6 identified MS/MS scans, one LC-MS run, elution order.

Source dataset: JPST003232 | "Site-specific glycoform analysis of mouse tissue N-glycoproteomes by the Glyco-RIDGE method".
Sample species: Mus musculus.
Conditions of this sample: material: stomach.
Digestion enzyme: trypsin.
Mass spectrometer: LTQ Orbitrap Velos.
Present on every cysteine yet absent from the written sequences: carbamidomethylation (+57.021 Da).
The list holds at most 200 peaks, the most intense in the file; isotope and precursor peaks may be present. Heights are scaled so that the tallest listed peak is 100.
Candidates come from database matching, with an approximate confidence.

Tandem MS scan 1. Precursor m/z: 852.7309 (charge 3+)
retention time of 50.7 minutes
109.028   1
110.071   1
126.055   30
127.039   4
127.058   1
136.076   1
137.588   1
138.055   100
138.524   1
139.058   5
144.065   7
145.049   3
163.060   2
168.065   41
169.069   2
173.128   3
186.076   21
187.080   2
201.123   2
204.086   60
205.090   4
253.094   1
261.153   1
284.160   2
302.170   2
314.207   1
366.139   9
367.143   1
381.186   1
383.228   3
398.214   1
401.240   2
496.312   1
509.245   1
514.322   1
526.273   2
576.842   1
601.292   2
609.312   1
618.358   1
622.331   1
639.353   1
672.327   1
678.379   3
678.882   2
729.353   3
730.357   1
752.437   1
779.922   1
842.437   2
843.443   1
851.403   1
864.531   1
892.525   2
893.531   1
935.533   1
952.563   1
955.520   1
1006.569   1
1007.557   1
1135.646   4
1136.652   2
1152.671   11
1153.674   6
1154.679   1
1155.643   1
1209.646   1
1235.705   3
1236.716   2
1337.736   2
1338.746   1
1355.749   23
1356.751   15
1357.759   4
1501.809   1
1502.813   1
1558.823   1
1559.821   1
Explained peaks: 398.214: y3 +HNK; 526.273: y5 +GA; 639.353: y6 +L; 201.123: b2 +SI; 302.170: b3 +T; 401.240: b4 +V; 514.322: b5 +L; 892.525: b9; 381.186: y3-NH3; 509.245: y5-NH3; 284.160: b3-H2O; 383.228: b4-H2O; 496.312: b5-H2O; 173.128: a2; 864.531: a9; 138.055: HexNAc fragment oxonium; 144.065: HexNAc fragment oxonium; 168.065: HexNAc-2H2O oxonium; 186.076: HexNAc-H2O oxonium; 204.086: HexNAc oxonium; 366.139: HexHexNAc oxonium; 678.379: Y1++; 1152.671: Y0; 1355.749: Y1; 1501.809: Y1+Fuc; 1558.823: Y2; 314.207: int(ITV); 110.071: imm(H); 139.058: HexNAc fragment oxonium M+1; 169.069: HexNAc-2H2O oxonium M+1; 187.080: HexNAc-H2O oxonium M+1; 205.090: HexNAc oxonium M+1; 367.143: HexHexNAc oxonium M+1; 678.882: Y1++ M+1; 893.531: b9 M+1; 1153.674: Y0 M+1; 1154.679: Y0 M+2; 1356.751: Y1 M+1; 1357.759: Y1 M+2; 1502.813: Y1+Fuc M+1; 1559.821: Y2 M+1
Sequence: SITVLLGAHN[Glycan:HexNAc3Hex4Fuc1]K (0.90)
Modifications: an N-glycan of composition HexNAc3Hex4Fuc1 on N10 | Monoisotopic mass: 2555.1736 Da | Mass error: -1.1 ppm | Protein's organism: Mus musculus | Neutral mass: 2555.171 Da

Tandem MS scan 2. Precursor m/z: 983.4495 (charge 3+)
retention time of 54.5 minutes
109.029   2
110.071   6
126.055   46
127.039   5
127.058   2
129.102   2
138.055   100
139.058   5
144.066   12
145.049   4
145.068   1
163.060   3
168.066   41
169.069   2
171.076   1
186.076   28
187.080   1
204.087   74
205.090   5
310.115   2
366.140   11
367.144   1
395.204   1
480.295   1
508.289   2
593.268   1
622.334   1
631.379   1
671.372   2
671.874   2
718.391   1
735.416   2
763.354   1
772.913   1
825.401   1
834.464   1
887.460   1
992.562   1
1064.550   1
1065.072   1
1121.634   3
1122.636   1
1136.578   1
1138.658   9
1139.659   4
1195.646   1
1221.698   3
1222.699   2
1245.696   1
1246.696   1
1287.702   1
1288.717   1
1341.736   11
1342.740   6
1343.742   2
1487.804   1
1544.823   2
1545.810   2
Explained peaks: 631.379: y6; 395.204: b4; 508.289: b5 +L; 622.334: b6 +N; 735.416: b7 +I; 992.562: b10 +SGL; 129.102: a2; 480.295: a5; 138.055: HexNAc fragment oxonium; 144.066: HexNAc fragment oxonium; 168.066: HexNAc-2H2O oxonium; 186.076: HexNAc-H2O oxonium; 204.087: HexNAc oxonium; 366.140: HexHexNAc oxonium; 671.372: Y1++; 1138.658: Y0; 1341.736: Y1; 1544.823: Y2; 110.071: imm(H); 139.058: HexNAc fragment oxonium M+1; 145.068: HexNAc fragment oxonium M+1; 169.069: HexNAc-2H2O oxonium M+1; 187.080: HexNAc-H2O oxonium M+1; 205.090: HexNAc oxonium M+1; 367.144: HexHexNAc oxonium M+1; 671.874: Y1++ M+1; 1139.659: Y0 M+1; 1342.740: Y1 M+1; 1343.742: Y1 M+2
Sequence: GVTHLNISGLK carrying about 1810 Da of N-glycan of unsettled composition (0.90)
Neutral mass: 2947.327 Da

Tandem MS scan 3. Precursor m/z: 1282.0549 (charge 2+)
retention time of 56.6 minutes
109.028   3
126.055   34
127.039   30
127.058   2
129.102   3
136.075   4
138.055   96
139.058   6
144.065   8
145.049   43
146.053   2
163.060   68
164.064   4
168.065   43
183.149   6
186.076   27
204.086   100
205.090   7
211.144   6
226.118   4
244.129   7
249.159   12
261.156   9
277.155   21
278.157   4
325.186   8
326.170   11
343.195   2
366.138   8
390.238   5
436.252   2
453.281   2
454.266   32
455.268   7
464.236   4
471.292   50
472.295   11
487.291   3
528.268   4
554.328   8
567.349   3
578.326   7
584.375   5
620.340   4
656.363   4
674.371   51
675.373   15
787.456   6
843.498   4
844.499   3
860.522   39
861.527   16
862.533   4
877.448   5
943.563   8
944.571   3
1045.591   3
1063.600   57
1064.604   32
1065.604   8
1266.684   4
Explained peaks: 261.156: y2 +NK; 471.292: y4 +PL; 584.375: y5 +I; 277.155: b2 +IY; 390.238: b3 +I; 487.291: b4 +P; 129.102: y1-H2O; 244.129: y2-NH3; 453.281: y4-H2O; 454.266: y4-NH3; 567.349: y5-NH3; 249.159: a2; 138.055: HexNAc fragment oxonium; 144.065: HexNAc fragment oxonium; 168.065: HexNAc-2H2O oxonium; 186.076: HexNAc-H2O oxonium; 204.086: HexNAc oxonium; 366.138: HexHexNAc oxonium; 860.522: Y0; 1063.600: Y1; 1266.684: Y2; 183.149: int(IP-CO); 211.144: int(IP); 325.186: int(PLN); 136.075: imm(Y); 139.058: HexNAc fragment oxonium M+1; 205.090: HexNAc oxonium M+1; 278.157: b2 M+1; 455.268: y4-NH3 M+1; 472.295: y4 M+1; 861.527: Y0 M+1; 862.533: Y0 M+2; 1064.604: Y1 M+1; 1065.604: Y1 M+2
Sequence: IYIPLN[Glycan:HexNAc2Hex8]K (0.90)
Modifications: an N-glycan of composition HexNAc2Hex8 on N6 | Monoisotopic mass: 2562.0981 Da | Mass error: -1.1 ppm | Protein's organism: Mus musculus | Neutral mass: 2562.095 Da

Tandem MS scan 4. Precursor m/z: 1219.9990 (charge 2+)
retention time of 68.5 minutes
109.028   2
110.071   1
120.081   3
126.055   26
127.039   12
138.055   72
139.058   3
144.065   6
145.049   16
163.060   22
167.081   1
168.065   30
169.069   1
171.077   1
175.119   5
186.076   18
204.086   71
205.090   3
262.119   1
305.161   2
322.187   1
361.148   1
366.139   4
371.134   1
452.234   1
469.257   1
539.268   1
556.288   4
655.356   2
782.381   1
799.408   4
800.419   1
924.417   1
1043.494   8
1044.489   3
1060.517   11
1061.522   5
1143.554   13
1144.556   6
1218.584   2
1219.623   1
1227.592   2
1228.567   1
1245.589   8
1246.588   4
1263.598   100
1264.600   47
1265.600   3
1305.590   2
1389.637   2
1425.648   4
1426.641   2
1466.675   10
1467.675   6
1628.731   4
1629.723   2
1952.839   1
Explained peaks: 175.119: y1 +R; 322.187: y2 +F; 469.257: y3 +F; 556.288: y4 +S; 655.356: y5 +V; 799.408: y7 +GS; 305.161: y2-NH3; 452.234: y3-NH3; 138.055: HexNAc fragment oxonium; 144.065: HexNAc fragment oxonium; 168.065: HexNAc-2H2O oxonium; 186.076: HexNAc-H2O oxonium; 204.086: HexNAc oxonium; 366.139: HexHexNAc oxonium; 1060.517: Y0; 1263.598: Y1; 1466.675: Y2; 1628.731: Y3; 1952.839: Y5; 120.081: imm(F); 139.058: HexNAc fragment oxonium M+1; 169.069: HexNAc-2H2O oxonium M+1; 205.090: HexNAc oxonium M+1; 1061.522: Y0 M+1; 1264.600: Y1 M+1; 1265.600: Y1 M+2; 1467.675: Y2 M+1; 1629.723: Y3 M+1
Sequence: FN[Glycan:HexNAc2Hex6]GSVSFFR (0.90)
Modifications: an N-glycan of composition HexNAc2Hex6 on N2 | Monoisotopic mass: 2437.9895 Da | Mass error: -2.5 ppm | Protein's organism: Mus musculus | Neutral mass: 2437.983 Da

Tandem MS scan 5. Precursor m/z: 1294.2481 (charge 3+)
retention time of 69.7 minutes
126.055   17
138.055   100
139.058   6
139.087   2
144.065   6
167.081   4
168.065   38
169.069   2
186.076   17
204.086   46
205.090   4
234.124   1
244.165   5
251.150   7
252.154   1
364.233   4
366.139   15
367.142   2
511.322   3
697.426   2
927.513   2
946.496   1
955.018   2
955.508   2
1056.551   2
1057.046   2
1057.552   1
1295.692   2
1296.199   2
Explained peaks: 244.165: y2 +PK; 511.322: y5 +GPL; 697.426: y7 +SV; 927.513: y9 +TE; 251.150: b2 +LH; 364.233: b3 +I; 138.055: HexNAc fragment oxonium; 144.065: HexNAc fragment oxonium; 168.065: HexNAc-2H2O oxonium; 186.076: HexNAc-H2O oxonium; 204.086: HexNAc oxonium; 366.139: HexHexNAc oxonium; 955.018: Y0++; 1056.551: Y1++; 139.058: HexNAc fragment oxonium M+1; 169.069: HexNAc-2H2O oxonium M+1; 205.090: HexNAc oxonium M+1; 252.154: b2 M+1; 367.142: HexHexNAc oxonium M+1; 1057.046: Y1++ M+1; 1057.552: Y1++ M+2
Sequence: LHINYNNLTESVGPLPK plus an N-glycan near 1972 Da; its composition is open (0.90)
Neutral mass: 3879.722 Da

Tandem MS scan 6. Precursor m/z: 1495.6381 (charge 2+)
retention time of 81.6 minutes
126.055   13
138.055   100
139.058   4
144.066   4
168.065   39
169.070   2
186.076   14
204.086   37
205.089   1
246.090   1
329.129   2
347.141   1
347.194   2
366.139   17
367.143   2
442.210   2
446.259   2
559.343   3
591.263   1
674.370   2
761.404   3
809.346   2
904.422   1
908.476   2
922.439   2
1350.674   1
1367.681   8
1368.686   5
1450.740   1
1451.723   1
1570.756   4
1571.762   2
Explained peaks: 347.194: y3 +AEK; 446.259: y4 +V; 559.343: y5 +L; 674.370: y6 +D; 761.404: y7 +S; 908.476: y8 +F; 246.090: b2 +NM; 347.141: b3 +T; 809.346: b7; 922.439: b8 +L; 329.129: b3-H2O; 442.210: b4-H2O; 904.422: b8-H2O; 138.055: HexNAc fragment oxonium; 144.066: HexNAc fragment oxonium; 168.065: HexNAc-2H2O oxonium; 186.076: HexNAc-H2O oxonium; 204.086: HexNAc oxonium; 366.139: HexHexNAc oxonium; 1367.681: Y0; 1570.756: Y1; 139.058: HexNAc fragment oxonium M+1; 169.070: HexNAc-2H2O oxonium M+1; 205.089: HexNAc oxonium M+1; 367.143: HexHexNAc oxonium M+1; 1368.686: Y0 M+1; 1571.762: Y1 M+1
Sequence: N[Glycan:HexNAc4Hex5]MTLFSDLVAEK (0.90)
Modifications: an N-glycan of composition HexNAc4Hex5 on N1 | Monoisotopic mass: 2989.2619 Da | Mass error: -0.1 ppm | Protein's organism: Mus musculus | Neutral mass: 2989.262 Da